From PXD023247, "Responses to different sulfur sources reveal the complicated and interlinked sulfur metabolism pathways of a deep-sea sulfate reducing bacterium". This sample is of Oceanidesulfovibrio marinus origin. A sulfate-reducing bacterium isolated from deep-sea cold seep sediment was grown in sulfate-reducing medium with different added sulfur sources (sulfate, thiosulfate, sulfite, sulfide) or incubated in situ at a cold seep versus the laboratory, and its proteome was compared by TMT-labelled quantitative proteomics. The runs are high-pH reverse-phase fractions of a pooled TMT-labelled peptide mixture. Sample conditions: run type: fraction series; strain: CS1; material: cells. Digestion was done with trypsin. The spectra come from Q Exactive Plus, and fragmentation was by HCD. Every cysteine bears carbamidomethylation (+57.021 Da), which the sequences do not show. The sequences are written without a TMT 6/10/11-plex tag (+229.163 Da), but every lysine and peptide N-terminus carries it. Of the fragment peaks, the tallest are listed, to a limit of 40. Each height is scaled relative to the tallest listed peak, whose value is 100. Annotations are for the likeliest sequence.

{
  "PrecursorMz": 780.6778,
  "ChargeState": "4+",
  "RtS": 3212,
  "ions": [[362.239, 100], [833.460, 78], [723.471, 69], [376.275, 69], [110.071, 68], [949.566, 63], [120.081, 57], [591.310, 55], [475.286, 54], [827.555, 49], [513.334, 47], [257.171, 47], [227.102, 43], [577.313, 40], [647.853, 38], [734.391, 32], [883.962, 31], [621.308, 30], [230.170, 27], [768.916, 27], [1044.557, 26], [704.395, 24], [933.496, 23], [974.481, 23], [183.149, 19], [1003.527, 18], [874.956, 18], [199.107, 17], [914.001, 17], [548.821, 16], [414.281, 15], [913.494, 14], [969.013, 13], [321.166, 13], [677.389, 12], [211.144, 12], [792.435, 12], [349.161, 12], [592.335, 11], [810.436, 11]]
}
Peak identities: y(1) at 376.275 | y(2) at 513.334 | y(2)++ at 257.171 | y(4) at 723.471 | y(4)++ at 362.239 | y(6) at 949.566 | y(6)++ at 475.286 | y(7)++ at 548.821 | y(8)++ at 592.335 | y(10)++ at 677.389 | y(12)++ at 792.435 | y(14)++ at 913.494 | b(3) at 621.308 | b(4) at 734.391 | b(5) at 833.460 | b(7) at 1044.557 | b(8)++ at 591.310 | b(9)++ at 647.853 | b(10)++ at 704.395 | b(11)++ at 768.916 | b(13)++ at 883.962 | b(14)++ at 933.496 | b(15)++ at 969.013 | b(12)-H2O++ at 810.436 | b(13)-H2O++ at 874.956 | b(16)-H2O++ at 1003.527 | internal-PL-CO at 183.149 | internal-PE-CO at 199.107 | internal-PL at 211.144 | internal-PE at 227.102 | internal-PNH at 349.161 | imm H at 110.071 | imm F at 120.081 | intact tag at 230.170 | y(14)++ isotope at 914.001
Candidates, best first:
1) FEDIVPNHLLETEVASFPEPLHK [99%]
Formula: C139[13C]8H225N31[15N]2O41 | Calculated mass: 3118.6745 Da | Cleavages seen: 16 of 22 | Protein match: Phosphoribosylaminoimidazole-succinocarboxamide synthase (purC, A0ABX6NNK1) | Protein's organism: Oceanidesulfovibrio marinus | Order not fixed by the main ion series: F1-D3, P6-N7, T12-E13, P18-E19, P20-L21